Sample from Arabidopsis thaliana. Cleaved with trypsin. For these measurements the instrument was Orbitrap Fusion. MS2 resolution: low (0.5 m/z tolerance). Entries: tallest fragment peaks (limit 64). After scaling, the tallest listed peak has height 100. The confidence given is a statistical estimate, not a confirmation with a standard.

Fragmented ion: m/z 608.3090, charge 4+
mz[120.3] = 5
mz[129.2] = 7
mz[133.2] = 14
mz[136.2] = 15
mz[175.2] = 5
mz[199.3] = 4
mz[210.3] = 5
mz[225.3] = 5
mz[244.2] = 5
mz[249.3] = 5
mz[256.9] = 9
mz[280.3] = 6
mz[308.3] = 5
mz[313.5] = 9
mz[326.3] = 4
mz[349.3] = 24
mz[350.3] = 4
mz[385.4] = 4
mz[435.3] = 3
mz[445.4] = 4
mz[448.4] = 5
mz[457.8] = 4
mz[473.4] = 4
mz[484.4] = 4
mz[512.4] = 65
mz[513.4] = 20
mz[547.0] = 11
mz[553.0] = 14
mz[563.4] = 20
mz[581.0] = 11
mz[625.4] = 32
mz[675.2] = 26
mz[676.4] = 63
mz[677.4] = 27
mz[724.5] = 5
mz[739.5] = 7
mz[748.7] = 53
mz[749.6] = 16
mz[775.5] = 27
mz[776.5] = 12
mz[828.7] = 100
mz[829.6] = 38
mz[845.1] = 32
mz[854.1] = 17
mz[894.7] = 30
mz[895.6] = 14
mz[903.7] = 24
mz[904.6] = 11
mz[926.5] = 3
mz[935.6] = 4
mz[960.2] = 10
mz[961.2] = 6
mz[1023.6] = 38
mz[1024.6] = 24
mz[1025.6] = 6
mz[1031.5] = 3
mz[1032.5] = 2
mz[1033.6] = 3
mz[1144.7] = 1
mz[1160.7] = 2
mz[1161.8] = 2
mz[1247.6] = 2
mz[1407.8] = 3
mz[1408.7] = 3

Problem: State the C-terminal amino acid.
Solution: R, that is, arginine.

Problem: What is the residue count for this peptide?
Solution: A total of 21 residues.

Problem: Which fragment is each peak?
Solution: 120.3 is immonium F, 136.2 is immonium Y, 244.2 is y2-H2O, 256.9 is y4++, 313.5 is y5++, 349.3 is y3 or b3, 448.4 is b4, 512.4 is y4, 513.4 is y4 M+1, 553.0 is y14+++, 563.4 is b5, 581.0 is y10++, 625.4 is y5, 675.2 is y12++, 676.4 is b6, 677.4 is b6 M+1, 724.5 is y6, 739.5 is y13-H2O++, 748.7 is y13++, 775.5 is b7, 776.5 is b7 M+1, 828.7 is y14++, 845.1 is b15-H2O++, 854.1 is b15++, 894.7 is b16-H2O++, 903.7 is b16++, 926.5 is y8, 935.6 is b8, 960.2 is b17++, 1023.6 is y9, 1024.6 is y9 M+1, 1160.7 is y10, 1161.8 is y10 M+1, 1247.6 is y11, 1407.8 is b12, 1408.7 is b12 M+1

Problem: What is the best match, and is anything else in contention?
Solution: KYGVDLVC(cam)FTSHPTTVIYSSR [99%]

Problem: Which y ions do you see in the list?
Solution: y4, y5, y6, y8, y9, y10, y11, y12, y13 and y14.